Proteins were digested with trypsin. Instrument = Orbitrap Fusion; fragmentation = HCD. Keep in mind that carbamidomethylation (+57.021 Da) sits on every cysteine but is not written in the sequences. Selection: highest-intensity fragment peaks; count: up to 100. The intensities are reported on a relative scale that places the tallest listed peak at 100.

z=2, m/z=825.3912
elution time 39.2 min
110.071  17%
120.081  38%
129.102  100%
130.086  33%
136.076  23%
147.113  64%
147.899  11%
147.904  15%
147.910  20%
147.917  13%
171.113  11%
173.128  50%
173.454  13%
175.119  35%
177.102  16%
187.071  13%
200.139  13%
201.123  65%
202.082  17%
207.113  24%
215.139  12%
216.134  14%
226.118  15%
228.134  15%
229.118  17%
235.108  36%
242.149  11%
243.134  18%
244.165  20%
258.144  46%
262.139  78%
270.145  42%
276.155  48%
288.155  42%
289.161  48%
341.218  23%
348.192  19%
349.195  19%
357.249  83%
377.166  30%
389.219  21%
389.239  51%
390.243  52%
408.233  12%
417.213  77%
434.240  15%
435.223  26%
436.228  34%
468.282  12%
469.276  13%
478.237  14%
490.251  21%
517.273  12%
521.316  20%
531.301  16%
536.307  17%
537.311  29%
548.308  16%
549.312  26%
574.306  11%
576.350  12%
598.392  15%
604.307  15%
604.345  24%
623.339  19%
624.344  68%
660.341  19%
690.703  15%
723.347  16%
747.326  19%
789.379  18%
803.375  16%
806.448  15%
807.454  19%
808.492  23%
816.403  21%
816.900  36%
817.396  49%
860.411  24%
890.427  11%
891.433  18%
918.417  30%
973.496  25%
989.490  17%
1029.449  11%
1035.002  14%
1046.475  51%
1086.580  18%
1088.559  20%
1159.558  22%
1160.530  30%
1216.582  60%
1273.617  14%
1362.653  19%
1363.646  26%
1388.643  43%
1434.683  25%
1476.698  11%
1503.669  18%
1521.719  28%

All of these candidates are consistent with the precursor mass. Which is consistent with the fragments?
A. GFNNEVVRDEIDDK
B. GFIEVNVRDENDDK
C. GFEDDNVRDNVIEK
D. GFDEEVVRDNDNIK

Candidate A.

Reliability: 0.99
Fragment ions:
  129.102 y1-H2O
  262.139 y2
  147.113 y1
  1388.643 b12
  120.081 F immonium
  130.086 y1-NH3
  1160.530 b10
  377.166 y3
  490.251 y4
  1088.559 y9
  1503.669 b13
  989.490 y8
  723.347 y12²⁺
  177.102 a2
  1273.617 b11
  890.427 y7